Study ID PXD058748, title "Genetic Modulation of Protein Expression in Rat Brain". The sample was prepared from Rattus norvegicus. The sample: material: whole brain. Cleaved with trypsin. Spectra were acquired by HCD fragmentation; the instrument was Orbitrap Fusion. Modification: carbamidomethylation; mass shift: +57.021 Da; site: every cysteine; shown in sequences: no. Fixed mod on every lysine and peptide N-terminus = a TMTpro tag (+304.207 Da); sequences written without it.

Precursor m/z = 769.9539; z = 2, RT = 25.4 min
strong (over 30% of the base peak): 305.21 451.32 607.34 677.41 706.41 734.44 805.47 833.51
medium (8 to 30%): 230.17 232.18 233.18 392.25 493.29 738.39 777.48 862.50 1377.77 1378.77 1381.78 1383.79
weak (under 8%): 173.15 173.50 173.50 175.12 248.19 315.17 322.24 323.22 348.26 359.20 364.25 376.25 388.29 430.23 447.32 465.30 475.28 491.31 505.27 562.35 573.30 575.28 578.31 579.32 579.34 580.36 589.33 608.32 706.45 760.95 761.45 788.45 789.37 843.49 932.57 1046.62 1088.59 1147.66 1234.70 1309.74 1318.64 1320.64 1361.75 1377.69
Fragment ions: {"451.32": "y1 +K", "580.36": "y2 +E", "677.41": "y3 +P", "734.44": "y4 +G", "833.51": "y5 +V", "932.57": "y6 +V", "1046.62": "y7 +N", "1147.66": "y8 +T", "392.25": "b1 +S", "493.29": "b2 +T", "607.34": "b3 +N", "706.41": "b4 +V", "805.47": "b5 +V", "862.50": "b6 +G", "1088.59": "b8 +PE", "562.35": "y2-18", "475.28": "b2-18", "589.33": "b3-18", "788.45": "b5-17", "364.25": "a1", "465.30": "a2", "579.34": "a3", "777.48": "a5", "760.95": "precursor-18(2+)", "761.45": "precursor-17(2+)", "315.17": "int(TNV)", "305.21": "cleaved tag"}
Suggested sequence: STNVVGPEK
Reliability: almost certain, 99%
Elemental formula: C55[13C]14H117N13[15N]4O21 | Monoisotopic mass: 1537.8961 Da | Precursor mass error: -1.9 ppm | Intensity explained: 72% | Bond coverage: 8 of 8 | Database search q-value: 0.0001 | Species: Rattus norvegicus | Observed mass: 1537.893 Da | Residues the ladder does not order: none